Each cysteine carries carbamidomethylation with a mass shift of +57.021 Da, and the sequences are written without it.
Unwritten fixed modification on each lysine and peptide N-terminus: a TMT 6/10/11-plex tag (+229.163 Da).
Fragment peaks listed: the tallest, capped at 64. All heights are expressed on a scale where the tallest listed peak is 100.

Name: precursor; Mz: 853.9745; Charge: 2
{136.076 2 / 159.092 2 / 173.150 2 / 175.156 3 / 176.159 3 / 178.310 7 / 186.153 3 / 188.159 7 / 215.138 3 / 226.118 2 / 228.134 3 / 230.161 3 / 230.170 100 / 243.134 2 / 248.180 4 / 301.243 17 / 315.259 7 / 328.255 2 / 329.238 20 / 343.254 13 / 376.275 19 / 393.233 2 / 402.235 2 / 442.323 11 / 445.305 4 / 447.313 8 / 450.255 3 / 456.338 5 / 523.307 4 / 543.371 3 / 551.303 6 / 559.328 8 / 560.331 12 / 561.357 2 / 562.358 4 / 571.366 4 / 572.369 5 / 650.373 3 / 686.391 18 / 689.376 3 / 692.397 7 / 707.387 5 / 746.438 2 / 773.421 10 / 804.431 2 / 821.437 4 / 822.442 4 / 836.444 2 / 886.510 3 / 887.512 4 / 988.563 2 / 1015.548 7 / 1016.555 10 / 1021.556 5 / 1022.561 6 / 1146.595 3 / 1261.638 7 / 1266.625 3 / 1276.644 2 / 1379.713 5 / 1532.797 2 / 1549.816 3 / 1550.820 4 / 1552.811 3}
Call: VLEDSLEMNAK
Chance of being right: 0.99
Runners-up: none found
Mods: only the fixed ones | Formula: C68[13C]8H129N15[15N]2O24S | Calculated mass: 1705.9326 Da | Precursor error: +1.1 ppm | From protein: Meprin A subunit beta (Mep1b, Q61847) | Location: 79-89 | Taxon: Mus musculus | Precursor neutral mass: 1705.934 Da | Peptide ends: one end was not made by the enzyme | Residues whose order the peaks leave open: none
Peak assignments: tag ion = 230.170; a1 = 301.243; b1 = 329.238; y1 = 376.275; b2 = 442.323; y2 = 447.313; a3 = 543.371; y3 = 561.357; b3 = 571.366; b4 = 686.391; y4 = 692.397; b5 = 773.421; y5 = 821.437; b6 = 886.510; b7 = 1015.548; y7 = 1021.556; y7 isotope = 1022.561; b8 = 1146.595

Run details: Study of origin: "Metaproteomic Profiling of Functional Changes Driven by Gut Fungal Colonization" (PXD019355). Origin (species): Mus musculus. Sample details: material: jejunal tissue. Protein digestion was performed with trypsin. The instrument was Orbitrap Fusion Lumos, and the fragmentation method was HCD.